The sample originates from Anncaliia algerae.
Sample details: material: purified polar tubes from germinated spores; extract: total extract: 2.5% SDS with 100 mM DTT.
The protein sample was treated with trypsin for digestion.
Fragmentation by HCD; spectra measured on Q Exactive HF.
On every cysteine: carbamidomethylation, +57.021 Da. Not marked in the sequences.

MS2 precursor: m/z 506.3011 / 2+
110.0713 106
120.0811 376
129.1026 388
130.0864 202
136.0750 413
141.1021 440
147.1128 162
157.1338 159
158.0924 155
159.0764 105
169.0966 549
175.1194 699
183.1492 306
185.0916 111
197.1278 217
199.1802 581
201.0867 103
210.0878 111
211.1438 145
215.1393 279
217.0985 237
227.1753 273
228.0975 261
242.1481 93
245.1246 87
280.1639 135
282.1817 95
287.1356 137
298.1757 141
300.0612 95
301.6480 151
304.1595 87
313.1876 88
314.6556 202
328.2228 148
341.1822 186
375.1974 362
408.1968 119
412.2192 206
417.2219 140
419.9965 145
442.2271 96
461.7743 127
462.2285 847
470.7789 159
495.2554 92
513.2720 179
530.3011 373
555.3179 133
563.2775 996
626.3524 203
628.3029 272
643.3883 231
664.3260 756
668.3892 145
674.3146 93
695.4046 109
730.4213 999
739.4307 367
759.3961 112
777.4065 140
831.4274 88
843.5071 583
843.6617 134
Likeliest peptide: APLSLINQR [0.99]
Molecular formula: C44H78N14O13 | Mass error: +0.4 ppm | Cleavages seen: 7 of 8 | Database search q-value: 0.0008 | Protein's organism: Anncaliia algerae | Precursor neutral mass: 1010.588 Da | Residues the ladder does not order: N7-Q8
Explained peaks: 141.1021 = a2; 158.0924 = y1-NH3; 169.0966 = b2; 175.1194 = y1; 280.1639 = internal-PLS-H2O; 282.1817 = b3; 298.1757 = internal-PLS; 417.2219 = y3; 461.7743 = y8-H2O++; 470.7789 = y8++; 513.2720 = y4-NH3; 530.3011 = y4; 643.3883 = y5; 730.4213 = y6; 843.5071 = y7